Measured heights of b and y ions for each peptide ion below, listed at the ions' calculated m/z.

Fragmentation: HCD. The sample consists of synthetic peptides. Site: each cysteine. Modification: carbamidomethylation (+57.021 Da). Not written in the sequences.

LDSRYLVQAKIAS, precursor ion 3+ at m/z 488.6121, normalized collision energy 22
<pre>
106.050(36.9) "y(1)"
177.087(7.6) "y(2)"
229.118(28.3) "b(2)"
236.629(0.5) "b(4)^2"
290.171(2.1) "y(3)"
309.184(22.1) "y(6)^2"
316.150(0.7) "b(3)"
318.161(4.3) "b(5)^2"
358.719(15.0) "y(7)^2"
374.703(34.9) "b(6)^2"
418.266(11.3) "y(4)"
424.237(30.8) "b(7)^2"
472.251(2.4) "b(4)"
488.267(19.1) "b(8)^2"
489.303(80.8) "y(5)"
523.785(3.2) "b(9)^2"
574.843(1.7) "y(10)^2"
587.833(9.1) "b(10)^2"
617.362(91.1) "y(6)"
618.359(100.0) "y(11)^2"
635.315(16.8) "b(5)"
644.375(13.5) "b(11)^2"
675.872(81.6) "y(12)^2"
716.430(16.3) "y(7)"
748.399(61.3) "b(6)"
847.467(27.9) "b(7)"
975.526(1.6) "b(8)"
1046.563(2.4) "b(9)"
</pre>

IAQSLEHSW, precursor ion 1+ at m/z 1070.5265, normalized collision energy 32
<pre>
185.128(3.4) "b(2)"
292.129(12.9) "y(2)"
313.187(14.5) "b(3)"
400.219(18.9) "b(4)"
429.188(100.0) "y(3)"
513.303(8.6) "b(5)"
558.231(33.2) "y(4)"
642.346(18.4) "b(6)"
671.315(17.0) "y(5)"
758.347(22.7) "y(6)"
779.405(68.5) "b(7)"
866.437(59.4) "b(8)"
886.405(6.7) "y(7)"
957.442(7.3) "y(8)"
</pre>

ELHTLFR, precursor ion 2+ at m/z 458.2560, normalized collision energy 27
<pre>
175.119(7.5) "y(1)"
243.134(2.6) "b(2)"
322.187(9.5) "y(2)"
337.193(100.0) "y(5)^2"
380.193(14.5) "b(3)"
393.735(12.1) "y(6)^2"
435.271(18.6) "y(3)"
481.241(2.0) "b(4)"
536.319(61.6) "y(4)"
594.325(1.1) "b(5)"
673.378(27.1) "y(5)"
741.393(0.6) "b(6)"
786.462(0.6) "y(6)"
</pre>